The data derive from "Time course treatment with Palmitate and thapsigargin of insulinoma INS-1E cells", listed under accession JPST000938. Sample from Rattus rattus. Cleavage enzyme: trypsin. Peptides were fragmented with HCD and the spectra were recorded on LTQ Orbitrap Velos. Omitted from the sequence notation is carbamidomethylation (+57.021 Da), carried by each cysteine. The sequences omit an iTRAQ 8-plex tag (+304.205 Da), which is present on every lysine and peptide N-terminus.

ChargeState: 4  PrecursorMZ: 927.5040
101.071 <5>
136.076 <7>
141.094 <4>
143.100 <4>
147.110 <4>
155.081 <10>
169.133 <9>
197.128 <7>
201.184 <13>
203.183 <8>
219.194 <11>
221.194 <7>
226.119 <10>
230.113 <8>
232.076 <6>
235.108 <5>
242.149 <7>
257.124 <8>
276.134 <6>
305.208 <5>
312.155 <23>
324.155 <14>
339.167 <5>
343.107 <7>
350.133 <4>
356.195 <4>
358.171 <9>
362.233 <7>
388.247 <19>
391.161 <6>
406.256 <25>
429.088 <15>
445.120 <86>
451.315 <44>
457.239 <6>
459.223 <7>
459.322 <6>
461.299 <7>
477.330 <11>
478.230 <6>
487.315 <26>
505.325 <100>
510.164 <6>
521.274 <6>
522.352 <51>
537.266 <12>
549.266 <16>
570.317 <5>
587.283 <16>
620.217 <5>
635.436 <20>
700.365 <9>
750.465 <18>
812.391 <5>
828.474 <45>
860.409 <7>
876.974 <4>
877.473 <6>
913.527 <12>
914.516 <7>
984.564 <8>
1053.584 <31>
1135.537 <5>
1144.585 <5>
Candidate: TVPPEPGAPVDFQLLTQQVIQCAYDIAK - probable
Modified residues: only the fixed ones | Precursor mass error: -0.9 ppm | Explained intensity: 72% | Protein: ARF GTPase-activating protein GIT1 (Git1, Q9Z272) | Precursor neutral mass: 3705.987 Da
What each peak is: imm. Q (101.071); imm. Y (136.076); int PG (155.081); int VP-28 (169.133); int VP (197.128); int PGA (226.119); int TQ (230.113); int CA (232.076); int AY (235.108); int QL (242.149); int QQ (257.124); int FQ (276.134); tag ion (305.208); int PVD (312.155); int PPE (324.155); int AYD (350.133); int QQV (356.195); int TQQ (358.171); int DFQ (391.161); b1 (406.256); y1 (451.315); int TQQV (457.239); int PVDF (459.223); a2 (477.330); int PPEPG (478.230); b2-18 (487.315); b2 (505.325); int CAYD (510.164); y2 (522.352); int PGAPVD (537.266); int PPEPGA (549.266); int PVDFQ (587.283); y3 (635.436); int PVDFQL (700.365); y4 (750.465); b5 (828.474); y5 (913.527); y5 iso1 (914.516); y6 (984.564); b8 (1053.584); y7 (1144.585)